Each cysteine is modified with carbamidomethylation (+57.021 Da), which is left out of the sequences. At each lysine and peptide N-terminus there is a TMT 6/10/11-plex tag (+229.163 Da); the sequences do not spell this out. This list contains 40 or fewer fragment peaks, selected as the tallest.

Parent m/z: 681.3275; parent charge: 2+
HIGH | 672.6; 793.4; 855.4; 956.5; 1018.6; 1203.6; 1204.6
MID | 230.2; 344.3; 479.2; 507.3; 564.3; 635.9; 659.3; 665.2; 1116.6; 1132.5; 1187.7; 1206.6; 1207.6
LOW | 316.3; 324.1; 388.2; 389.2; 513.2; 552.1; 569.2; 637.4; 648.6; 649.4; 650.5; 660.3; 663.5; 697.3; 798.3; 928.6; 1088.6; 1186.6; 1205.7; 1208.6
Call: NYGTQYCAR
Conf.: near certain, 99%
Modified residues: only the fixed ones | Precursor error: +0.6 ppm | Share of listed intensity explained: 60% | Backbone bonds with an ion: 8 of 8
Interpreted peaks: 316.3 [a1] | 344.3 [b1] | 388.2 [y3-18] | 389.2 [y3-17] | 479.2 [a2] | 507.3 [b2] | 552.1 [y4-17] | 564.3 [b3] | 569.2 [y4] | 637.4 [a4] | 672.6 [p-18(2+)] | 697.3 [y5] | 793.4 [b5] | 798.3 [y6] | 855.4 [y7] | 928.6 [a6] | 956.5 [b6] | 1018.6 [y8] | 1088.6 [a7] | 1116.6 [b7] | 1187.7 [b8]

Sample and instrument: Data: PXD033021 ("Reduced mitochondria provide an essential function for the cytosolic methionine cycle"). This sample is of Paratrimastix pyriformis origin. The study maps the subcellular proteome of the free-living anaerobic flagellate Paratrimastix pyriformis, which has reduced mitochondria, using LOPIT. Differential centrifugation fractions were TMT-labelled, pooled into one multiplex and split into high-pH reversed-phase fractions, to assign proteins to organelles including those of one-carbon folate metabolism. Recorded for this sample: material: cells; tmt channels: differential centrifugation subcellular fractions (LOPIT). The proteins had been digested by trypsin. Spectra were acquired by CID fragmentation; the instrument was Orbitrap Fusion. Low-resolution MS/MS; allow 0.5 m/z on fragment masses.